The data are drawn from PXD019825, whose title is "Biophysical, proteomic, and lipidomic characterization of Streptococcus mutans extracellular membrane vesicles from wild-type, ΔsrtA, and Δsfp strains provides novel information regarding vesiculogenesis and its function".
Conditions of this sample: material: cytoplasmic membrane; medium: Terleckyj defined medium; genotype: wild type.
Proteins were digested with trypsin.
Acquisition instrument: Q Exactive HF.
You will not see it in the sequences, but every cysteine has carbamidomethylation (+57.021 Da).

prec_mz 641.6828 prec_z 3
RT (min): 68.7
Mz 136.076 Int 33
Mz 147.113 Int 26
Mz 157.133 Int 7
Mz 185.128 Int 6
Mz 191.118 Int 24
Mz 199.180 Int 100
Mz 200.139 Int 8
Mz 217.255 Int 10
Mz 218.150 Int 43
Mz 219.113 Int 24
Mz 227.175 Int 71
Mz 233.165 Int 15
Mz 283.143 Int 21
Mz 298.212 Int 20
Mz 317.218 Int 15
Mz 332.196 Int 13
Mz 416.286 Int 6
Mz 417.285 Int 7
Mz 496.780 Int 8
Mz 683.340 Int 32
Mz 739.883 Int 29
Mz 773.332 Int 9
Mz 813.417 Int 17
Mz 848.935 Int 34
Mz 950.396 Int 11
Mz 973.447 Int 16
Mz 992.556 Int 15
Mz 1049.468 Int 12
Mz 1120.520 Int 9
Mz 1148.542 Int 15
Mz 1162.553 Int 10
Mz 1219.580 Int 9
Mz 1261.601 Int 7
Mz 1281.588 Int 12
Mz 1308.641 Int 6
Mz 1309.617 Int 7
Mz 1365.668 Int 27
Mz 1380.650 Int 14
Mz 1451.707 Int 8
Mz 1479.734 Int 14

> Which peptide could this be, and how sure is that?
LLAFIGNSDYRQEVVAK [0.99]

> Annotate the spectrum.
* 199.180 = a2
* 227.175 = b2
* 218.150 = y2
* 848.935 = y15++
* 136.076 = imm Y
* 683.340 = y12++
* 739.883 = y13++
* 1365.668 = y12
* 147.113 = y1
* 191.118 = internal AF-CO
* 219.113 = internal AF
* 298.212 = b3
* 813.417 = y14++
* 317.218 = y3
* 992.556 = y8
* 332.196 = internal LAF
* 496.780 = y8++
* 200.139 = y2-H2O
* 157.133 = internal LA-CO
* 416.286 = y4
* 1308.641 = y11
* 185.128 = internal LA

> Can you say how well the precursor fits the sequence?
m/z (calc) = 641.6827; error = +0.2 ppm.

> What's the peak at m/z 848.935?
At m/z 848.935 the ion is y15++, which denotes the last 15 residues (AFIGNSDYRQEVVAK), charge 2+.

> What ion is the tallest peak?
The ion a2 accounts for m/z 199.180: the first 2 residues (LL), charge 1+, minus CO.